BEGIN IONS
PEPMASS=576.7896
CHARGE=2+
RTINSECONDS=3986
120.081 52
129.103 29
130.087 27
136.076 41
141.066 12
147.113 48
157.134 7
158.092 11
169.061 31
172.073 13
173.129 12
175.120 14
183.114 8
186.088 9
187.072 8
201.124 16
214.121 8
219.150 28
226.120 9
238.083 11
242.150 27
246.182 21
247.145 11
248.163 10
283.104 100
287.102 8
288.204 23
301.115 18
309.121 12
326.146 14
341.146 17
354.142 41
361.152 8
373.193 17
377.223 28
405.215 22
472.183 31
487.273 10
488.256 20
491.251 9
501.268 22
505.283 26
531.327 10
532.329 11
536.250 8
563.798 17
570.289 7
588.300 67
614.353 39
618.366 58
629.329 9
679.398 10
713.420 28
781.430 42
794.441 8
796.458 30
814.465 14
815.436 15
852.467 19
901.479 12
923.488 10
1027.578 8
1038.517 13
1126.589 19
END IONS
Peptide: EGNAYLQMVK
Estimated probability: 0.99
Lower-ranked matches: -
Elemental formula: C50H81N13O16S
Stretches of unproven order: E1-G2
Peak identities: y(1)-H2O at 129.10 | y(1)-NH3 at 130.09 | imm Y at 136.08 | y(1) at 147.11 | b(2)-H2O at 169.06 | b(2) at 187.07 | y(2) at 246.18 | b(3)-H2O at 283.10 | b(3) at 301.12 | b(4)-H2O at 354.14 | int(LQM) at 373.19 | y(3) at 377.22 | int(YLQ) at 405.22 | y(4)-H2O at 487.27 | y(4)-NH3 at 488.26 | y(4) at 505.28 | y(5) at 618.37 | y(6) at 781.43 | y(7) at 852.47

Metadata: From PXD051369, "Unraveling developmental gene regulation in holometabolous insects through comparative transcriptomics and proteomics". The specimen is from Bombyx mori. Sample details: material: whole animal; time: pupa, day 3 post-pupation; stage: pupa. The peptides come from proteins digested with trypsin. The fragmentation method was HCD, and the measurements were made on Orbitrap Exploris 480.